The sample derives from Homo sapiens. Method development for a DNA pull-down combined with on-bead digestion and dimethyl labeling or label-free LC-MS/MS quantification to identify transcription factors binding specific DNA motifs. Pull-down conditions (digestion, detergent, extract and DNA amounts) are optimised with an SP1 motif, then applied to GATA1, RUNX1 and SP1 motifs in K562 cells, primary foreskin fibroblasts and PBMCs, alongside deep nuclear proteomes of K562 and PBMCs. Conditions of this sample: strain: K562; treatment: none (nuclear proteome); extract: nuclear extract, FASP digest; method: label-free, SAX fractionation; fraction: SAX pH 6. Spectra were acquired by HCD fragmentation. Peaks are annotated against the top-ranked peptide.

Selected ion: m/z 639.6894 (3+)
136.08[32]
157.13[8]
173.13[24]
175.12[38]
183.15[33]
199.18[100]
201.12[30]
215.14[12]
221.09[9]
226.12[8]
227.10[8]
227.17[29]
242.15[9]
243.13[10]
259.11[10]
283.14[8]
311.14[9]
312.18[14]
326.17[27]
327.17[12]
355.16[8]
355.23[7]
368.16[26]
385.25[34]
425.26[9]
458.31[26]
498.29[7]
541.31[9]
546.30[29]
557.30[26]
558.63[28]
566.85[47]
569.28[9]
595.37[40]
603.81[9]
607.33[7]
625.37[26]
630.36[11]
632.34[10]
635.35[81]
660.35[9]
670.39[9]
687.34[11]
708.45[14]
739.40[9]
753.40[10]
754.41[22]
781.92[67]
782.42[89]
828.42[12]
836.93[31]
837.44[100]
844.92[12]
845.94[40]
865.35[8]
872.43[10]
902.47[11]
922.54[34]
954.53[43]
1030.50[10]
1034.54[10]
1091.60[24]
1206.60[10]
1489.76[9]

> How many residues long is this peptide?
The peptide has 17 residues.

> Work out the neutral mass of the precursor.
Applying (m/z − 1.00728) × 3 yields 1916.046 Da.

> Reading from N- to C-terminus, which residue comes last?
R, that is, arginine.

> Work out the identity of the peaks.
y1 = 175.12; y2 = 312.18; y3 = 425.26; y5 = 625.37; y6 = 754.41; y8 = 954.53; y9 = 1091.60; y9²⁺ = 546.30; y10 = 1206.60; y10²⁺ = 603.81; y11²⁺ = 660.35; y13²⁺ = 753.40; y14²⁺ = 781.92; y15²⁺ = 845.94; b2 = 227.17; b3 = 355.23; y15-H2O²⁺ = 836.93; y15-NH3²⁺ = 837.44; a2 = 199.18; internal SL-CO = 173.13; internal SL = 201.12; internal LE-CO = 215.14; internal LQ = 242.15; internal LE = 243.13; y14²⁺+i = 782.42

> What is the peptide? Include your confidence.
LLQGSVLDHSLESLIHR
ID confidence: 99%